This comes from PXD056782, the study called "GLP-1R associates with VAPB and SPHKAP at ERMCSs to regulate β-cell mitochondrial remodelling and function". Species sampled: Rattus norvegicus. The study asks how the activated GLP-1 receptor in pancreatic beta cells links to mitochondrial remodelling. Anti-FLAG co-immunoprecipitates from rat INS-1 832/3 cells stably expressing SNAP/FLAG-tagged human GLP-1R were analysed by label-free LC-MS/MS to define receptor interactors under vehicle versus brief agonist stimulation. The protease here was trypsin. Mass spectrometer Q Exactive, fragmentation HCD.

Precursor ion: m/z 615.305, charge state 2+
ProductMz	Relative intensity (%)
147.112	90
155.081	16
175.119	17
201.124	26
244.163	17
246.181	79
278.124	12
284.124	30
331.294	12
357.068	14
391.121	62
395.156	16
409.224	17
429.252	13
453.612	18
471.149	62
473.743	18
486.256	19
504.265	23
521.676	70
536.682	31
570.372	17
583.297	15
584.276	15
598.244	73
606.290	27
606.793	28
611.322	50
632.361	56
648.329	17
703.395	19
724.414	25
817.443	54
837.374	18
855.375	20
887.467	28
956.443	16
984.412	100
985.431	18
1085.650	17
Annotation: [(147.112, "y(1)"), (246.181, "y(2)"), (504.265, "y(4)"), (632.361, "y(5)"), (703.395, "y(6)"), (817.443, "y(7)"), (409.224, "y(7)(2+)"), (473.743, "y(8)(2+)"), (284.124, "b(3)"), (598.244, "b(6)"), (855.375, "b(8)"), (984.412, "b(9)"), (486.256, "y(4)-H2O"), (395.156, "b(4)-H2O"), (837.374, "b(8)-H2O"), (155.081, "a(2)"), (606.290, "precursor-H2O(2+)"), (606.793, "precursor-NH3(2+)")]
Interpretation: [Gln->pyro-Glu]-QATENAKEEVK (99%)
Modifications: cyclisation to pyroglutamate on the N-terminus
Theoretical neutral mass: 1228.5935 Da
Share of listed intensity explained: 55%
Cleavages seen: 8 of 10
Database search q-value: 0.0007
Measured neutral mass: 1228.595 Da